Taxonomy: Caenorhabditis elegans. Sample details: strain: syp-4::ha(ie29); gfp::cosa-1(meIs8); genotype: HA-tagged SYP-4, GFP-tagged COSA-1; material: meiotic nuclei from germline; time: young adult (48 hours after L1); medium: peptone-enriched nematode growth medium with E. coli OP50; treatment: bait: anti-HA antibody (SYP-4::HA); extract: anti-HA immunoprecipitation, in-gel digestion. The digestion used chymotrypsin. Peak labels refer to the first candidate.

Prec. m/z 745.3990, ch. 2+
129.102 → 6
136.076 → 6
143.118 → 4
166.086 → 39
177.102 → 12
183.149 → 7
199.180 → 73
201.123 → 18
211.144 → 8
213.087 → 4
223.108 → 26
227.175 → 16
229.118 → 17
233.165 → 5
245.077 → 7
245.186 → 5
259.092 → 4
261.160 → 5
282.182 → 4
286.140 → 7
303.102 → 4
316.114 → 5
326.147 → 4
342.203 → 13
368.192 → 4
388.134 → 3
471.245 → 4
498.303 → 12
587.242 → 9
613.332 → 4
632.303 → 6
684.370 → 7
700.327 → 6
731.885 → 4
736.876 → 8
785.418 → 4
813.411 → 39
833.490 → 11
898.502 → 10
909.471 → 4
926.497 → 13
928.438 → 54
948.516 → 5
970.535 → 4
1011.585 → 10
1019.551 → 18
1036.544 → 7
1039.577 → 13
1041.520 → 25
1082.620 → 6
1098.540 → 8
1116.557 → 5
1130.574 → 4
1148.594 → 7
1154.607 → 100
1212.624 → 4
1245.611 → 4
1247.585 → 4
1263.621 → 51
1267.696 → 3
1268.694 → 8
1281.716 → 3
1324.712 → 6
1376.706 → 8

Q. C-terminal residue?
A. Phenylalanine, written F.

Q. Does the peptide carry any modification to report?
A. No modification to report.

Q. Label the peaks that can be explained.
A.
- y1, 166.09
- y2, 223.11
- y7, 833.49
- y8, 948.52
- y9, 1019.55
- y10, 1148.59
- y11, 1263.62
- y12, 1376.71
- b2, 227.18
- b3, 342.20
- b4, 471.25
- b7, 813.41
- b8, 926.50
- b9, 1039.58
- b10, 1154.61
- b11, 1267.70
- b12, 1324.71
- y10-H2O, 1130.57
- y11-H2O, 1245.61
- b8-NH3, 909.47
- a2, 199.18
- a7, 785.42
- a8, 898.50
- a9, 1011.59
- internal-ID-CO, 201.12
- internal-ID, 229.12
- internal-DE, 245.08
- internal-DIG, 286.14
- internal-DEA, 316.11
- internal-DRIL, 498.30

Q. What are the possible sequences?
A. IIDEADRILDIGF [very high, 99%]

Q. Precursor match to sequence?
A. The deviation from the calculated m/z of 745.3985 is +0.7 ppm.

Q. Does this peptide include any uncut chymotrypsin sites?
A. The number of missed sites is 1: after L9.

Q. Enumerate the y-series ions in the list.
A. y1, y2, y7, y8, y9, y10, y11 and y12.